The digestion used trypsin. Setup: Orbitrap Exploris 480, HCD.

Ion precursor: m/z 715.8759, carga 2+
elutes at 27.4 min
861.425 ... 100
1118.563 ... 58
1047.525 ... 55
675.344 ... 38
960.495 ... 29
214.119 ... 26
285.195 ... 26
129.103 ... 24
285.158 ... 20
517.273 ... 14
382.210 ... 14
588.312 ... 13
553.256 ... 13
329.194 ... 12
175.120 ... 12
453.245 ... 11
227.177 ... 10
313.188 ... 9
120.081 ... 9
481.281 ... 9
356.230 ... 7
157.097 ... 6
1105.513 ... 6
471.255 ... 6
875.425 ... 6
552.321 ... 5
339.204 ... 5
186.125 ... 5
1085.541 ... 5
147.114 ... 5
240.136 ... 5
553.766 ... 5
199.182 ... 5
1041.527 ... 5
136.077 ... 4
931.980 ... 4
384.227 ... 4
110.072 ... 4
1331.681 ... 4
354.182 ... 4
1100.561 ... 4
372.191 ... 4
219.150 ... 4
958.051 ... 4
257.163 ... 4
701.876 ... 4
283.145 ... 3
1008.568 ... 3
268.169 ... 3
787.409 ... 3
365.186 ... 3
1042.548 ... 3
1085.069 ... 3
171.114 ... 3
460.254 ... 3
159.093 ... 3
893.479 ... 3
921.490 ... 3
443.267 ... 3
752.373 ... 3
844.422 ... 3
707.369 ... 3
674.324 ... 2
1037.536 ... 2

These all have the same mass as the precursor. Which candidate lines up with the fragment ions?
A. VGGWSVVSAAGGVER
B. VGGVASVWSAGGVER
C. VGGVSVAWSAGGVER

VGGVASVWSAGGVER, candidate B. Matched b and y ions: 7 for A, 15 for B and 11 for C.

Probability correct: 99%
Fragment matches: 129.103 a(2); 157.097 b(2); 159.093 Imm-W; 171.114 VA internal; 175.120 y(1); 186.125 a(3); 214.119 b(3); 285.158 GGVA internal; 285.195 a(4); 313.188 b(4); 356.230 a(5); 384.227 b(5); 453.245 b(6)-18; 460.254 y(4); 471.255 b(6); 517.273 y(5); 552.321 b(7)-18; 588.312 y(6); 675.344 y(7); 707.369 precursor-17^2; 861.425 y(8); 960.495 y(9); 1047.525 y(10); 1100.561 y(11)-18; 1118.563 y(11); 1331.681 y(14)